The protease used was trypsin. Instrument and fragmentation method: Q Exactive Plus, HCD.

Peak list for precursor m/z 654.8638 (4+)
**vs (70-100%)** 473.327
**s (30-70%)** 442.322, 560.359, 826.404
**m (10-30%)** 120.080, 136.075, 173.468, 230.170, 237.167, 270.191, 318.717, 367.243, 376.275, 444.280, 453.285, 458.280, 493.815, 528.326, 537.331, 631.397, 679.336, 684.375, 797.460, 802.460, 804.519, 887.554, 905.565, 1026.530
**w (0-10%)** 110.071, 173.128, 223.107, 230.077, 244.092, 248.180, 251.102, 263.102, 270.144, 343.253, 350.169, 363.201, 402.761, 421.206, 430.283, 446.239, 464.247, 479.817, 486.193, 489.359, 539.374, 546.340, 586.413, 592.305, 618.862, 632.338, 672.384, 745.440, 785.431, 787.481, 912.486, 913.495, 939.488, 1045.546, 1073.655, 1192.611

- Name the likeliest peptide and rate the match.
  (+229.16)-LVPPPATVSYVAFDQGNASPK(+229.16), 0.99

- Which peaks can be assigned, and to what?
  immonium F (120.08), immonium Y (136.08), int(SY-CO) (223.11), cleaved tag (230.17), y2(2+) (237.17), int(DQ) (244.09), int(SY) (251.10), int(FD) (263.10), int(PAT) (270.14), b1 (343.25), int(VSY) (350.17), int(PPPA) (363.20), y1 (376.28), int(SYVA) (421.21), b2 (442.32), int(PPPAT) (464.25), y2 (473.33), b3 (539.37), y3 (560.36), y4 (631.40), y5 (745.44), y6-NH3 (785.43), y6 (802.46), b6 (804.52), b7-H2O (887.55), b7 (905.57), y7-NH3 (913.50), y8 (1045.55), b9-H2O (1073.66), y9 (1192.61)